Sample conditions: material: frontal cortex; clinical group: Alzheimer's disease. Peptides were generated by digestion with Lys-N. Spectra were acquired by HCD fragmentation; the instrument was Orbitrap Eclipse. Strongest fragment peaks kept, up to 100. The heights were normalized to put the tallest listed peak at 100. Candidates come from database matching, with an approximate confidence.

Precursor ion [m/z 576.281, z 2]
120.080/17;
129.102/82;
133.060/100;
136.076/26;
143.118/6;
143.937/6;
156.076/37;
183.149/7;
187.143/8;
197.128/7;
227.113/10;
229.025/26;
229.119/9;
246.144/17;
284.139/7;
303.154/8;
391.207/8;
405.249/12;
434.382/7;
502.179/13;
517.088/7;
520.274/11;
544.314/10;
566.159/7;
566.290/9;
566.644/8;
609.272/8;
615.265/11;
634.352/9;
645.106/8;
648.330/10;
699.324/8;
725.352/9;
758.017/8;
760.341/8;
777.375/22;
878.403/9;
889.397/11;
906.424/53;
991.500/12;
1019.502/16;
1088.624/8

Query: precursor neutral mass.
(m/z − 1.00728) × 2 = 1150.547 Da.

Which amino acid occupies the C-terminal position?
N = asparagine.

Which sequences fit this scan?
KYIDQEELN
Certainty: 99%

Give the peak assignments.
133.060 is y1 | 136.076 is immonium Y | 229.119 is y2-NH3 | 246.144 is y2 | 405.249 is b3 | 502.179 is DQEE internal | 520.274 is b4 | 615.265 is y5-NH3 | 648.330 is b5 | 760.341 is b6-NH3 | 777.375 is b6 | 889.397 is b7-NH3 | 906.424 is b7 | 991.500 is a8 | 1019.502 is b8

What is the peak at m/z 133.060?
m/z 133.060 is labelled y1, which refers to the last residue (N), charge 1+.